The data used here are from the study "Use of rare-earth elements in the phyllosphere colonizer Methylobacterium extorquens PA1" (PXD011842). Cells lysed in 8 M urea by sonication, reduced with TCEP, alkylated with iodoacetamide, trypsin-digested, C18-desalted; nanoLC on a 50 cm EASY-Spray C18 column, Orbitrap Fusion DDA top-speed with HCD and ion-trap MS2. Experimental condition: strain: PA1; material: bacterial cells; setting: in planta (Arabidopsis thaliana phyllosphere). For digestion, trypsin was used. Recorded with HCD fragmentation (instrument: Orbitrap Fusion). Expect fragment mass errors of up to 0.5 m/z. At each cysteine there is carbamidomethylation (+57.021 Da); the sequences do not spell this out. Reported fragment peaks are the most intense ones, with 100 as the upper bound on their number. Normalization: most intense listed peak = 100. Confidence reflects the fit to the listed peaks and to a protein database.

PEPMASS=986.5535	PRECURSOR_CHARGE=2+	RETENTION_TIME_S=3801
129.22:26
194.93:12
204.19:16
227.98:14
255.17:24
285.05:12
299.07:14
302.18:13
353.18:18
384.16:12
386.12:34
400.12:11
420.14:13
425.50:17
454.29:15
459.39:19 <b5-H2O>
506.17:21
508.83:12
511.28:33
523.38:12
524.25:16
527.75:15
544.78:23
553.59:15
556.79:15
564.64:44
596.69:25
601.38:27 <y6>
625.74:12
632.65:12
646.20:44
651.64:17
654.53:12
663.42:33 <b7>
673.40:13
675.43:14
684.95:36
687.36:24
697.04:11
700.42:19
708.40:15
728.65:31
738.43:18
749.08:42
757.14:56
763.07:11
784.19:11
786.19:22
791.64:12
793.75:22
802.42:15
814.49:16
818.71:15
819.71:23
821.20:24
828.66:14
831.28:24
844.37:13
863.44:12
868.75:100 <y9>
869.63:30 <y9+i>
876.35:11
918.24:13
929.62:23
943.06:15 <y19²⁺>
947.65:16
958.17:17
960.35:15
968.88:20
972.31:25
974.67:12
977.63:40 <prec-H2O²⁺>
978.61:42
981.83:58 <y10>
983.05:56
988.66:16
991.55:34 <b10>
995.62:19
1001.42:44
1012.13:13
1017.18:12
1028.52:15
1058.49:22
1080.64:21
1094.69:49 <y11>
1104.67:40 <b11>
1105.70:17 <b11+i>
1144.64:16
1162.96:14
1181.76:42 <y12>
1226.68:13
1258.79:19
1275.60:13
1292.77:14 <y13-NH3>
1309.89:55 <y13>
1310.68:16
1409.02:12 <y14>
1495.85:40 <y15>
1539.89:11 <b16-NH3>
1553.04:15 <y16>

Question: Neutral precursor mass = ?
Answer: 1971.092 Da, calculated as (m/z − 1.00728) × 2.

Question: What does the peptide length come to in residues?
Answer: 20 residues in total.

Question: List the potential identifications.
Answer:
1) SFGKGSVQSIIPLGGQGALR, confident, 99%

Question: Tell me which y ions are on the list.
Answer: y6, y9, y10, y11, y12, y13, y14, y15, y16 and y19.